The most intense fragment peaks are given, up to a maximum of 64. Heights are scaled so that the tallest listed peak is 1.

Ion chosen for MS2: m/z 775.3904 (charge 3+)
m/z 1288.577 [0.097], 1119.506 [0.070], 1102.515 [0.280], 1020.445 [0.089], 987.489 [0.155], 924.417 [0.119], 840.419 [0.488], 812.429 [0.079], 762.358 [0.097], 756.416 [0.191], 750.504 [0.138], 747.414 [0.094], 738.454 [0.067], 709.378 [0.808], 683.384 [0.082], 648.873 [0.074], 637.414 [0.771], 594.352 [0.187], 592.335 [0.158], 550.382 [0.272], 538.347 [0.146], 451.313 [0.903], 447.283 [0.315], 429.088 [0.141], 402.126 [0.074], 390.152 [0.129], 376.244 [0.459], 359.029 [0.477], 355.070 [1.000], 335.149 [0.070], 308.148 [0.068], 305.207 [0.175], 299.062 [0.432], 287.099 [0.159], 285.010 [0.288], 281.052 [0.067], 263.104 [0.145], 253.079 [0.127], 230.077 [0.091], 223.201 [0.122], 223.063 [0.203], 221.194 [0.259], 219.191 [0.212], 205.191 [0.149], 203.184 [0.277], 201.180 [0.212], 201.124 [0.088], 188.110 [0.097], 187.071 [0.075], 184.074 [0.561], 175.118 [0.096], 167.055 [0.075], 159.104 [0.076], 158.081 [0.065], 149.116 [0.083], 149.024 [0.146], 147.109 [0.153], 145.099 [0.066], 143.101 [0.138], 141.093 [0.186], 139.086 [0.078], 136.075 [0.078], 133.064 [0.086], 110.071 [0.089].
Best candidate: (+304.21)-AAFDMFDADGGGDISVK(+304.21)
Estimated probability: 99%
Molecular formula: C88[13C]14H158N24[15N]2O33S
Theoretical neutral mass: 2323.1616 Da
Error: -5.2 ppm
Bond coverage: 12 of 16
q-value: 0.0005
Observed mass: 2323.149 Da
Residues the ladder does not order: A8-D9, G10-D13
Ion assignments:
m/z 1288.577 [0.097] b(9)+, 1119.506 [0.070] n/a, 1102.515 [0.280] b(7)+, 1020.445 [0.089] n/a, 987.489 [0.155] b(6)+, 924.417 [0.119] n/a, 840.419 [0.488] b(5)+, 812.429 [0.079] a(5)+, 762.358 [0.097] n/a, 756.416 [0.191] n/a, 750.504 [0.138] y(4)+, 747.414 [0.094] n/a, 738.454 [0.067] n/a, 709.378 [0.808] b(4)+, 683.384 [0.082] n/a, 648.873 [0.074] n/a, 637.414 [0.771] y(3)+, 594.352 [0.187] b(3)+, 592.335 [0.158] n/a, 550.382 [0.272] y(2)+, 538.347 [0.146] n/a, 451.313 [0.903] y(1)+, 447.283 [0.315] b(2)+, 429.088 [0.141] n/a, 402.126 [0.074] n/a, 390.152 [0.129] n/a, 376.244 [0.459] b(1)+, 359.029 [0.477] n/a, 355.070 [1.000] n/a, 335.149 [0.070] n/a, 308.148 [0.068] n/a, 305.207 [0.175] n/a, 299.062 [0.432] n/a, 287.099 [0.159] internal-DGGG, 285.010 [0.288] n/a, 281.052 [0.067] n/a, 263.104 [0.145] n/a, 253.079 [0.127] n/a, 230.077 [0.091] internal-DGG, 223.201 [0.122] n/a, 223.063 [0.203] n/a, 221.194 [0.259] n/a, 219.191 [0.212] n/a, 205.191 [0.149] n/a, 203.184 [0.277] n/a, 201.180 [0.212] n/a, 201.124 [0.088] n/a, 188.110 [0.097] n/a, 187.071 [0.075] n/a, 184.074 [0.561] n/a, 175.118 [0.096] n/a, 167.055 [0.075] n/a, 159.104 [0.076] n/a, 158.081 [0.065] n/a, 149.116 [0.083] n/a, 149.024 [0.146] n/a, 147.109 [0.153] n/a, 145.099 [0.066] n/a, 143.101 [0.138] n/a, 141.093 [0.186] n/a, 139.086 [0.078] n/a, 136.075 [0.078] n/a, 133.064 [0.086] n/a, 110.071 [0.089] n/a.

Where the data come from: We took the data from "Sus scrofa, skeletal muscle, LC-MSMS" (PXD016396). Source species: Sus scrofa domesticus. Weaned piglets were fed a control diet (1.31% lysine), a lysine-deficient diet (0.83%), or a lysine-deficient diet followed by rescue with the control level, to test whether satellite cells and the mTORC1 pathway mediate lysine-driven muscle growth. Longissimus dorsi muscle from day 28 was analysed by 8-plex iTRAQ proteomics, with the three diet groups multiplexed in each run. Sample details: run type: fraction series; strain: Duroc x Landrace x Large White crossbred; material: longissimus dorsi skeletal muscle; multiplexed diets: control (1.31% lysine), lysine deficiency (0.83% lysine), lysine rescue, pooled reference; fraction: 10. Digestion was done with trypsin. The measurements used Orbitrap Fusion as the mass spectrometer and HCD for fragmentation.